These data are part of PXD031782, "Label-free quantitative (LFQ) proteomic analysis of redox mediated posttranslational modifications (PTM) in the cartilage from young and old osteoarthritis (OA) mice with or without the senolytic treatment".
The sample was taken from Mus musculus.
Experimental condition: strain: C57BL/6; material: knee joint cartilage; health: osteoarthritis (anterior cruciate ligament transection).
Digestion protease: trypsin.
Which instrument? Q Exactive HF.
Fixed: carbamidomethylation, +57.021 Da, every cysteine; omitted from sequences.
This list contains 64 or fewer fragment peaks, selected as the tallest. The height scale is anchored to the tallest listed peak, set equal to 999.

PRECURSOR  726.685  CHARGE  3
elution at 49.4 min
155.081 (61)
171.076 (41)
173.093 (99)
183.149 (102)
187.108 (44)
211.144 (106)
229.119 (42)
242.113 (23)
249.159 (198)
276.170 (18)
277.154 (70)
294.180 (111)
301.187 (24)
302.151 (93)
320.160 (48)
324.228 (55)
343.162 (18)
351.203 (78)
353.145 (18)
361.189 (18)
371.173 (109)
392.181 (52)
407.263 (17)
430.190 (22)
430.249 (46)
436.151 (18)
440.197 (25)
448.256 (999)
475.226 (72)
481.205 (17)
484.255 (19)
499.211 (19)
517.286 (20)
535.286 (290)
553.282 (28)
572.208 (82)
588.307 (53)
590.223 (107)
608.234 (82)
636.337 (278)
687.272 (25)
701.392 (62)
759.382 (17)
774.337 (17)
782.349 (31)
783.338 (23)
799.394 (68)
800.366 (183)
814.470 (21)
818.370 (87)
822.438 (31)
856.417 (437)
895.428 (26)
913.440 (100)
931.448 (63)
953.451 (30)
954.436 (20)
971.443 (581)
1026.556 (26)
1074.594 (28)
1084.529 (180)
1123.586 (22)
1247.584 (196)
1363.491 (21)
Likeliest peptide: TATSSCPLIYLDGYTSPGFK, confident
Chemical formula: C98H148N22O32S; Intensity explained: 81%; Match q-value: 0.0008; From protein: Collagen alpha-1(XII) chain (Col12a1, Q60847); Protein positions: 2505-2524; Taxon: Mus musculus; Specificity: one end was not made by the enzyme; Order not shown by the fragments: T1-A2, T3-C6, P7-L8, F19-K20
Peak annotations: 155.081 = b2-18; 173.093 = b2; 183.149 = int(PL-28); 211.144 = int(PL); 229.119 = int(LD); 242.113 = int(SPG); 276.170 = y2-18; 277.154 = y2-17; 294.180 = y2; 302.151 = int(PGF); 324.228 = int(PLI); 343.162 = b4-18; 351.203 = y3; 371.173 = int(CPL); 392.181 = int(YLD); 430.190 = b5-18; 436.151 = int(TSSC); 448.256 = y4; 484.255 = int(CPLI); 535.286 = y5; 590.223 = b6-18; 608.234 = b6; 636.337 = y6; 687.272 = b7-18; 799.394 = y7; 800.366 = b8-18; 818.370 = b8; 856.417 = y8; 913.440 = b9-18; 931.448 = b9; 971.443 = y9; 1084.529 = y10; 1247.584 = y11